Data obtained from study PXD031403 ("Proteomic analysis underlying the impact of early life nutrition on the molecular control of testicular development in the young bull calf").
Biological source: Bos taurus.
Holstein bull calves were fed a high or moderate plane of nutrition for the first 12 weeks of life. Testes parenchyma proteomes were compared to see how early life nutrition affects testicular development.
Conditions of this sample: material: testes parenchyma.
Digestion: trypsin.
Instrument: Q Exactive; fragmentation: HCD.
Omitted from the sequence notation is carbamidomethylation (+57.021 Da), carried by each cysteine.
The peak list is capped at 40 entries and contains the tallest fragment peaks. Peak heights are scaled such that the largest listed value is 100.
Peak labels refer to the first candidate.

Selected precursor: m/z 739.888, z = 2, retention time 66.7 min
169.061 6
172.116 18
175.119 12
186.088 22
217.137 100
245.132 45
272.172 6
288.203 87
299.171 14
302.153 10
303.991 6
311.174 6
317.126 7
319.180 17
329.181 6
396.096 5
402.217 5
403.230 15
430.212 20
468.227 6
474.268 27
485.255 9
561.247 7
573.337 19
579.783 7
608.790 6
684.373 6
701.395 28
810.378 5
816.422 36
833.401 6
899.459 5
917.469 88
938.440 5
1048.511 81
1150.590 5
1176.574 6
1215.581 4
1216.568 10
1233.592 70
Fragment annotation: 810.378 [y6]; 938.440 [y7 +Q]; 1150.590 [y9 +VI]; 329.181 [b3 +VTQ]; 311.174 [b3-H2O]
Possible peptides:
#1 VTQVIQNFCLEK (prob. 90%)
Matched intensity: 3%; Bond coverage: 3 of 11; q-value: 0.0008; Source protein: Double-strand break repair protein (MRE11, A0AAA9TNG2); Protein positions: 328-339; Taxon: Bos taurus; Neutral mass: 1477.761 Da; Order taken from the database: V1-Q3, V4-I5, N7-K12
Likely co-fragmented peptide: MLGQMTDQVADLR (2+, m/z 739.36): 175.119 [y1]; 245.132 [b2]; 288.203 [y2]; 302.153 [b3]; 403.230 [y3]; 430.212 [b4]; 474.268 [y4]; 573.337 [y5]; 701.395 [y6]; 816.422 [y7]; 917.469 [y8]; 1048.511 [y9]; 1176.574 [y10]; 1233.592 [y11]